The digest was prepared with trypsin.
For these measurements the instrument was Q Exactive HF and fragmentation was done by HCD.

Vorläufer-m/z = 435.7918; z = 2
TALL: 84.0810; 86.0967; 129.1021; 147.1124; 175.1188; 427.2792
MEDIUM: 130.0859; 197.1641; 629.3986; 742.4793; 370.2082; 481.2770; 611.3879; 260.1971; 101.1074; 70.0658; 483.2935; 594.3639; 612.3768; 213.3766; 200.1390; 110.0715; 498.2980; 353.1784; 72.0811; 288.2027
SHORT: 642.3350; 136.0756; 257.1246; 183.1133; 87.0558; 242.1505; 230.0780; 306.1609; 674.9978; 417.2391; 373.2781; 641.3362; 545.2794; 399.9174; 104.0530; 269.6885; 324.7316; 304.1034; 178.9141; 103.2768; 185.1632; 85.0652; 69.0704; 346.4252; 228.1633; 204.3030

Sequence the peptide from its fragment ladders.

The precursor sits at m/z 435.7918 with charge 2+, so the neutral mass is 869.569 Da.

y-ion ladder, read starting at the C-terminus, from H2O plus a proton (19.018):
y1 147.1124: +128.0946 = K
y2 260.1971: +113.0847 = L/I
y3 373.2781: +113.0810 = L/I
y5 629.3986: +256.1205 = tentatively Q + Q
y6 742.4793: +113.0807 = L/I
Difference between MH+ and the last y ion: 128.10 = K

Here is the b series, read from the N-terminus and starting from a proton (1.007):
b? 498.2980: +497.2907 = a stretch that the mass alone does not identify
b? 611.3879: +113.0899 = L/I
Gap between the last b ion and the whole peptide (MH+, less water): 241.18 = a gap, perhaps K + L/I

That gives KL(256.1205 Da)LLK; these steps do not settle the rest. Each L may be isoleucine.

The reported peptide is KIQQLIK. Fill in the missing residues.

256.1205 Da is QQ, whose residues add up to 256.117.
Its calculated mass is 869.570 Da, and the precursor gives 869.569.

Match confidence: 0.95
Identified fragments:
147.1124	y1 +K
260.1971	y2 +I
373.2781	y3 +L
629.3986	y5 +QQ
742.4793	y6 +I
498.2980	b4
611.3879	b5 +L
129.1021	y1-H2O
130.0859	y1-NH3
612.3768	y5-NH3
481.2770	b4-NH3
594.3639	b5-NH3
101.1074	a1
427.2792	parent-NH3^2+
242.1505	internal IQ
257.1246	internal QQ
370.2082	internal IQQ
483.2935	internal IQQL
84.0810	imm. K-NH3
86.0967	imm. L/I